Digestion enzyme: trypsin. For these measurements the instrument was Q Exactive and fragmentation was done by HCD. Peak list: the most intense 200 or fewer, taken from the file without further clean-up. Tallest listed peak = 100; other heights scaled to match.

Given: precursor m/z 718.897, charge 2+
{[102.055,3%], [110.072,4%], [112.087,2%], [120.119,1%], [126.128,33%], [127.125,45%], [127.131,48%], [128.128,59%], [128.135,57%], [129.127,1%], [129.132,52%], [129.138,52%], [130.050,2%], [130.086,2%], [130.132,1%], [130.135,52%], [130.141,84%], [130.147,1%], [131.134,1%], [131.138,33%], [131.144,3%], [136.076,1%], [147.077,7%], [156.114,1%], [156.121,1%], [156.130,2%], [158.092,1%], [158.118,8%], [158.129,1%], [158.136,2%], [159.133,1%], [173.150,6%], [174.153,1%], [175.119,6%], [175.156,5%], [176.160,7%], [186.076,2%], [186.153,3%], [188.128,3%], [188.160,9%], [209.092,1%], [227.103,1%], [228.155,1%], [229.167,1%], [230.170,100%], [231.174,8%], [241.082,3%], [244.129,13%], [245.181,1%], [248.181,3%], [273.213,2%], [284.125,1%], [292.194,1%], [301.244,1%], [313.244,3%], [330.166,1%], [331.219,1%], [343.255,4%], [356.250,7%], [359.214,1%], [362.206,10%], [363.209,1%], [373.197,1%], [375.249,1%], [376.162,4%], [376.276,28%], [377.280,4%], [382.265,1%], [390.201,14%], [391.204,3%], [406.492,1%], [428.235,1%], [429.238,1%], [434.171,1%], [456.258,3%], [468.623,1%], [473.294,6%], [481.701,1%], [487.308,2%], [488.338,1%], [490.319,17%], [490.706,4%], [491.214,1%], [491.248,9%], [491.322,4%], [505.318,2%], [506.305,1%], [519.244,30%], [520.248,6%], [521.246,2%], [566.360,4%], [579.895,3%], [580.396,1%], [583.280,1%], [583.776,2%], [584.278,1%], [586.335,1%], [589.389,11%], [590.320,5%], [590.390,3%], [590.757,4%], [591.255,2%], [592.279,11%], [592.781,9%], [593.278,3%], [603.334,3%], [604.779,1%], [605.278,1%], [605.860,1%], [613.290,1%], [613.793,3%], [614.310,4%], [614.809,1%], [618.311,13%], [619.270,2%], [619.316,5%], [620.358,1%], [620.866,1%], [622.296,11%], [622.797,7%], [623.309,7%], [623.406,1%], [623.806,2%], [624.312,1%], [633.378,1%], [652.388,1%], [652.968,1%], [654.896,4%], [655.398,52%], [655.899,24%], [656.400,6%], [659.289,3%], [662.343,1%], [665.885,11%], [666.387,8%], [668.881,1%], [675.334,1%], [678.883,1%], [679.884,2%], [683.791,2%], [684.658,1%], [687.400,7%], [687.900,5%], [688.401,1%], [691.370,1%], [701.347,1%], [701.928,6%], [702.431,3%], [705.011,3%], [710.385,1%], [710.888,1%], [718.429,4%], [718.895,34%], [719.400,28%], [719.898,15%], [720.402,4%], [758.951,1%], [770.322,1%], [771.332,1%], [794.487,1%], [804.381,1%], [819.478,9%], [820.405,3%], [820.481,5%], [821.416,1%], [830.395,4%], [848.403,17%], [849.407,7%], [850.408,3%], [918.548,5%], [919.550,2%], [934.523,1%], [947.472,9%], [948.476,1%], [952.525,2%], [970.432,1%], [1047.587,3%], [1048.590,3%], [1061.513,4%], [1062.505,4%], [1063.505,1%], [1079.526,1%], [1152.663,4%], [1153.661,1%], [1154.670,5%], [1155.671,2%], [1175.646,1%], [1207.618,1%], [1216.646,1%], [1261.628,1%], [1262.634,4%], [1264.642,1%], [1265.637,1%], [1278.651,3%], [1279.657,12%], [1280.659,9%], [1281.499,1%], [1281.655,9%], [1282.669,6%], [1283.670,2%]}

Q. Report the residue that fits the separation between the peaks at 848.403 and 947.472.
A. Gap: 99.069 | Match: valine (V) | Residue mass: 99.068

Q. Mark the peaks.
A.
376.276	y1 +K[TMT6plex]
490.319	y2 +N
589.389	y3 +V
819.478	y5 +TE
918.548	y6 +V
1047.587	y7 +E
390.201	b1 +[TMT6plex]-C[Carbamidomethyl]
519.244	b2 +E
618.311	b3 +V
848.403	b5 +TE
947.472	b6 +V
1061.513	b7 +N
473.294	y2-NH3
701.347	b4-H2O
830.395	b5-H2O
362.206	a1
491.248	a2
590.320	a3
820.405	a5
710.385	parent-NH3²⁺
718.895	parent²⁺
330.166	internal-EVT
429.238	internal-VTEV
102.055	E immonium
230.170	whole tag
126.128	reporter
127.125	reporter
127.131	reporter
128.128	reporter
128.135	reporter
129.127	reporter
129.132	reporter
129.138	reporter
130.132	reporter
130.135	reporter
130.141	reporter
130.147	reporter
131.134	reporter
131.138	reporter
131.144	reporter
231.174	whole tag 13C
363.209	a1 13C
377.280	y1 13C
391.204	b1 13C
520.248	b2 13C
590.390	y3 13C
619.316	b3 13C
710.888	parent-NH3²⁺ 13C
719.400	parent²⁺ 13C
719.898	parent²⁺ 13C2
720.402	parent²⁺ 13C3
820.481	y5 13C
821.416	a5 13C
849.407	b5 13C
850.408	b5 13C2
919.550	y6 13C
948.476	b6 13C
1048.590	y7 13C

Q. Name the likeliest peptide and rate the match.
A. [TMT6plex]-C[Carbamidomethyl]EVTEVNK[TMT6plex] - 99%

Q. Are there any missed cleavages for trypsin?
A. No.

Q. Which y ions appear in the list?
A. y1, y2, y3, y5, y6 and y7.